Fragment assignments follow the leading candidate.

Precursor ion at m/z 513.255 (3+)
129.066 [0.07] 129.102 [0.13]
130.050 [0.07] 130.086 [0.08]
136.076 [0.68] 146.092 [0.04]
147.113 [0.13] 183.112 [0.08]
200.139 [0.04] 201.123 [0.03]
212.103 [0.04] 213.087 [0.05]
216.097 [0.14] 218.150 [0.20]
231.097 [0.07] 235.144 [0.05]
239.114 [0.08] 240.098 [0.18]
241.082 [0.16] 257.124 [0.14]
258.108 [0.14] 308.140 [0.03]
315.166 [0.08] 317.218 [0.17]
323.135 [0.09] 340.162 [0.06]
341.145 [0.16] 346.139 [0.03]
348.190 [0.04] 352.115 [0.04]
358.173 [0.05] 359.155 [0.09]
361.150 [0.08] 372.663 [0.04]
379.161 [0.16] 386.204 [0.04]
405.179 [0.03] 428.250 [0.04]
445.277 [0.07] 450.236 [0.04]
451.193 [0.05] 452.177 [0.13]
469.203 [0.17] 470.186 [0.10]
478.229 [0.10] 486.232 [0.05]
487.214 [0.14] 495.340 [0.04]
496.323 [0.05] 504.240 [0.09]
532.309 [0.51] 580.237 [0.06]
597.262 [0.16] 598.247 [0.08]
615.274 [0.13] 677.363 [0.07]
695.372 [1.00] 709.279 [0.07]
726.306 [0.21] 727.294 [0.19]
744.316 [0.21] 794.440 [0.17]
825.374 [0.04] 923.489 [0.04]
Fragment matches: y1-H2O = 129.102, y1-NH3 = 130.086, imm Y = 136.076, y1 = 147.113, y2-H2O = 200.139, y2-NH3 = 201.123, int(TE-H2O) = 213.087, int(SQ) = 216.097, y2 = 218.150, int(TE) = 231.097, b2-H2O = 239.114, b2-NH3 = 240.098, b2 = 257.124, int(EQ) = 258.108, int(SQV) = 315.166, y3 = 317.218, b3-H2O = 340.162, b3-NH3 = 341.145, y6²⁺ = 348.190, b3 = 358.173, int(QTE) = 359.155, int(YSQ-H2O) = 361.150, int(YSQ) = 379.161, int(SQVA) = 386.204, y4-NH3 = 428.250, y4 = 445.277, b4-H2O = 469.203, b4-NH3 = 470.186, int(VYSQ) = 478.229, b4 = 487.214, y5 = 532.309, b5-H2O = 597.262, b5-NH3 = 598.247, b5 = 615.274, y6-H2O = 677.363, y6 = 695.372, b6-H2O = 726.306, b6-NH3 = 727.294, b6 = 744.316, y7 = 794.440, b7-H2O = 825.374, y8 = 923.489
Matches:
1) QQTEQEVYSQVAK - 99%
Organism: Trichoplusia ni; Stretches of unproven order: none

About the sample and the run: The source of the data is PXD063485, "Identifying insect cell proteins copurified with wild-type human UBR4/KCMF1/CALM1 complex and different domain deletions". Taxon: Trichoplusia ni. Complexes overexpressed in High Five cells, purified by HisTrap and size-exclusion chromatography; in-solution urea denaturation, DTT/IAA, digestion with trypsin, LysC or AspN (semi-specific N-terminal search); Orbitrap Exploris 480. Recorded for this sample: strain: High Five cells; material: purified recombinant human UBR4/KCMF1/CALM1 complex with copurified insect proteins; extract: HisTrap affinity and size-exclusion purification. Proteins were digested with trypsin. Which instrument and fragmentation? Orbitrap Exploris 480 and HCD.